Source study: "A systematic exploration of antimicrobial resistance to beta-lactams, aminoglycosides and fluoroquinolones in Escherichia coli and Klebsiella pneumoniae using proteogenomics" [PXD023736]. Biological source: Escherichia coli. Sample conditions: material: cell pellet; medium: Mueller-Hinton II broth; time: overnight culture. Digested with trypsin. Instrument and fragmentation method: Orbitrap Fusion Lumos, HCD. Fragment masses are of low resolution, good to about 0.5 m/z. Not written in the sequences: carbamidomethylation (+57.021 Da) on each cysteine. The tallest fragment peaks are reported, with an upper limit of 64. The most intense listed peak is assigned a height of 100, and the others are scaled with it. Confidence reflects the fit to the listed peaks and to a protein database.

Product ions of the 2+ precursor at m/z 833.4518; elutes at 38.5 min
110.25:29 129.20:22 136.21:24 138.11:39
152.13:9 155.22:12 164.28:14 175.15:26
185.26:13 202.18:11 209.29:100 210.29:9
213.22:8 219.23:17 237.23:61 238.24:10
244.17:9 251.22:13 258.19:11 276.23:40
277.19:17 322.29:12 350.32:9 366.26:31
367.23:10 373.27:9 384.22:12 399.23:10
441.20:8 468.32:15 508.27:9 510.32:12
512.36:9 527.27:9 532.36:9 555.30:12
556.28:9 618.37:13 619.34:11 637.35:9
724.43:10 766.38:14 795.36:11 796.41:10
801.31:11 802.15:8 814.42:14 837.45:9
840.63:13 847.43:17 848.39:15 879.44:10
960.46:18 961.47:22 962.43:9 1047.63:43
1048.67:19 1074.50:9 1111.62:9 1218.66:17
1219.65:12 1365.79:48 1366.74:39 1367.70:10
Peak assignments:
175.15: y1 +R
322.29: y2 +M(+15.99)
532.36: y4 +PL
1111.62: y9
237.23: b2 +HV
384.22: b3 +F
441.20: b4 +G
555.30: b5 +N
219.23: b2-H2O
366.26: b3-H2O
209.29: a2
527.27: a5
367.23: b3-H2O isotope
Matches:
#1 HVFGNPLIQQPLM(+15.99)R, very high
Calculated mass: 1664.8821 Da | Protein's organism: Escherichia coli